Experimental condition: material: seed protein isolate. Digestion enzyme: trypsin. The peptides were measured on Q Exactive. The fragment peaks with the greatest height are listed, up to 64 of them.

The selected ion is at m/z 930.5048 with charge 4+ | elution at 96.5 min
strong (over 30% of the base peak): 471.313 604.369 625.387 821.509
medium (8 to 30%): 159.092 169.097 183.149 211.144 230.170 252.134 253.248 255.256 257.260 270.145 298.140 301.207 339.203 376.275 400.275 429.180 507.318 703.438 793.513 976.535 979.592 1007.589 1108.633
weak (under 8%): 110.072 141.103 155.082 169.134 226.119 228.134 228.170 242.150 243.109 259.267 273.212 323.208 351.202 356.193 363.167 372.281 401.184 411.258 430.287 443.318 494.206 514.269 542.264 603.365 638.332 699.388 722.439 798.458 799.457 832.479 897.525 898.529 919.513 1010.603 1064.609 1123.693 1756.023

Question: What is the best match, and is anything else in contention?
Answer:
1. [+229.1629]-AVAPGPVWTPIQPATMPAEMIQNLGSEVPMK[+229.1629] (confidence 99%)

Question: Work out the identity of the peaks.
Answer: [(376.28, "y1"), (507.32, "y2"), (604.37, "y3"), (703.44, "y4"), (832.48, "y5"), (919.51, "y6"), (976.54, "y7"), (301.21, "b1"), (400.28, "b2"), (471.31, "b3"), (625.39, "b5"), (722.44, "b6"), (821.51, "b7"), (1007.59, "b8"), (1108.63, "b9"), (273.21, "a1"), (372.28, "a2"), (443.32, "a3"), (793.51, "a7"), (979.59, "a8"), (141.10, "internal AP-CO"), (155.08, "internal PG"), (169.10, "internal AP"), (183.15, "internal PI-CO"), (211.14, "internal PI"), (226.12, "internal QP"), (228.13, "internal NL"), (242.15, "internal IQ"), (243.11, "internal QN"), (252.13, "internal PGP"), (270.15, "internal PAT"), (298.14, "internal PAE"), (339.20, "internal PIQ"), (351.20, "internal PGPV"), (356.19, "internal IQN"), (401.18, "internal PATM"), (429.18, "internal MPAE"), (542.26, "internal PAEMI"), (638.33, "internal PGPVWT"), (159.09, "imm. W"), (230.17, "intact tag")]

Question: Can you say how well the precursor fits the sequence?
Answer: The theoretical m/z is 930.4998, which gives an error of +5.3 ppm.